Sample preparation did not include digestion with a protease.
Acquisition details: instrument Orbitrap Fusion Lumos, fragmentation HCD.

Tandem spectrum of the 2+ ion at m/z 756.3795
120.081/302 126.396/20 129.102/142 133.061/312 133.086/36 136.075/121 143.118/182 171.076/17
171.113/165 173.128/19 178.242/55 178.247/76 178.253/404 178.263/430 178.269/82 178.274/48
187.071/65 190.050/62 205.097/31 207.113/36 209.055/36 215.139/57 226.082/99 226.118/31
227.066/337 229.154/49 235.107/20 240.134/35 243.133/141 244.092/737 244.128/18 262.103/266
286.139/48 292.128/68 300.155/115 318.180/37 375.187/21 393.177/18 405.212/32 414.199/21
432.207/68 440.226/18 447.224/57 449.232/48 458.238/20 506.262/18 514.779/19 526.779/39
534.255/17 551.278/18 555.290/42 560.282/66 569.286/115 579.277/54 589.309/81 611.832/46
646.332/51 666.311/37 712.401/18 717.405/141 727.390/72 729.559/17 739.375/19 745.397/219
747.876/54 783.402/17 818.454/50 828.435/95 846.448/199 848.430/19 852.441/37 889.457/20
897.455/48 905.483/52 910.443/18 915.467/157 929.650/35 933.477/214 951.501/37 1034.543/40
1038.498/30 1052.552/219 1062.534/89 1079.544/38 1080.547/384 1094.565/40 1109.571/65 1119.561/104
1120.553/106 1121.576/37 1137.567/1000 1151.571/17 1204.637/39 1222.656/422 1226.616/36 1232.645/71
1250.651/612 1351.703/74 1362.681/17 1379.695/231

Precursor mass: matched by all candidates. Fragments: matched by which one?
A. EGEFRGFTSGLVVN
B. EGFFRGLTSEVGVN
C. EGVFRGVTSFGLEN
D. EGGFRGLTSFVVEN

C, i.e. EGVFRGVTSFGLEN.

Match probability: 99%
Marked peaks:
- 133.06: y1 +N
- 262.10: y2 +E
- 375.19: y3 +L
- 432.21: y4 +G
- 579.28: y5 +F
- 666.31: y6 +S
- 1079.54: y10
- 1226.62: y11 +F
- 187.07: b2 +EG
- 286.14: b3 +V
- 589.31: b5 +FR
- 646.33: b6 +G
- 745.40: b7 +V
- 846.45: b8 +T
- 933.48: b9 +S
- 1080.55: b10 +F
- 1137.57: b11 +G
- 569.29: b11^2+
- 1250.65: b12 +L
- 1379.70: b13 +E
- 244.09: y2-H2O
- 414.20: y4-H2O
- 727.39: b7-H2O
- 828.44: b8-H2O
- 915.47: b9-H2O
- 458.24: b9-H2O^2+
- 1062.53: b10-H2O
- 1119.56: b11-H2O
- 560.28: b11-H2O^2+
- 1232.65: b12-H2O
- 717.41: a7
- 818.45: a8
- 905.48: a9
- 1052.55: a10
- 1109.57: a11
- 1222.66: a12
- 1351.70: a13
- 143.12: int GL-CO
- 171.11: int GL
- 205.10: int FG
- 207.11: int SF-CO
- 215.14: int LE-CO
- 235.11: int SF
- 243.13: int LE
- 292.13: int SFG
- 300.16: int GLE
- 318.18: int FGL
- 393.18: int TSFG
- 405.21: int SFGL
- 447.22: int FGLE
- 120.08: F immonium